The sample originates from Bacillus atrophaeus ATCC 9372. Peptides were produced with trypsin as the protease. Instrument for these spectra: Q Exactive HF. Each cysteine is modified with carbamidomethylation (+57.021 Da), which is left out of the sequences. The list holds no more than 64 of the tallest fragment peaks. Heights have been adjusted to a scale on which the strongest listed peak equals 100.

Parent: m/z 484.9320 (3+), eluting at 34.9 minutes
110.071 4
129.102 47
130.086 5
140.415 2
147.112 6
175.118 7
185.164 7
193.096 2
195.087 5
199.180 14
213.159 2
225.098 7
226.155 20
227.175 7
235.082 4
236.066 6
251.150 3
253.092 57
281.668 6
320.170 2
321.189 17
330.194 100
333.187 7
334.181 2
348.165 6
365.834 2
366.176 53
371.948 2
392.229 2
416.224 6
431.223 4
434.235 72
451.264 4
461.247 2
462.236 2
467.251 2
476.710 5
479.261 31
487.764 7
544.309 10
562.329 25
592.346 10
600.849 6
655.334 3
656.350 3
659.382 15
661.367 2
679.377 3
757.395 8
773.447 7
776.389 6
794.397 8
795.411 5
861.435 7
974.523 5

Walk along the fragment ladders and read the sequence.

Precursor: m/z 484.9320; charge: 3+; neutral mass: 1451.774 Da.

The y-ion series, read from the C-terminus, with a start of 19.018 (water plus a proton):
y1 175.118: +156.100 = R
y3 333.187: +158.069 = maybe A + S, or G + T; order not shown
y4 434.235: +101.048 = T
y5 562.329: +128.094 = K
y6 659.382: +97.053 = P
y8 861.435: +202.053 = maybe D + S; order not shown
y9 974.523: +113.088 = L/I
Gap from the last y ion to MH+: 478.26 = residues not identified by this step

b series, N-terminal residue first, counted from a proton (1.007):
b2 253.092: +252.085 = maybe D + H; order not shown
b3 366.176: +113.084 = L/I
b4 479.261: +113.085 = L/I
b5 592.346: +113.085 = L/I
b6 679.377: +87.031 = S
b7 794.397: +115.020 = D

Partial sequence: [252.085]LLLSDPKT[158.069]R. I and L are not distinguished.

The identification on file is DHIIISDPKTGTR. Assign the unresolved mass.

252.085 Da is DH, whose residues add up to 252.086.
158.069 Da is GT, whose residues add up to 158.069.
Total: 1451.773 Da calculated, 1451.774 Da from the precursor.

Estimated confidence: 0.99
Peak identities: 110.071 -> imm. H; 175.118 -> y1; 199.180 -> internal-II-CO; 225.098 -> a2; 226.155 -> internal-PK; 227.175 -> internal-II; 235.082 -> b2-H2O; 251.150 -> internal-HI; 253.092 -> b2; 281.668 -> y5²⁺; 321.189 -> y6-H2O²⁺; 330.194 -> y6²⁺; 333.187 -> y3; 348.165 -> b3-H2O; 366.176 -> b3; 416.224 -> y4-H2O; 431.223 -> y8²⁺; 434.235 -> y4; 451.264 -> a4; 461.247 -> b4-H2O; 479.261 -> b4; 487.764 -> y9²⁺; 544.309 -> y10²⁺; 562.329 -> y5; 592.346 -> b5; 600.849 -> y11²⁺; 659.382 -> y6; 661.367 -> b6-H2O; 679.377 -> b6; 776.389 -> b7-H2O; 794.397 -> b7; 861.435 -> y8; 974.523 -> y9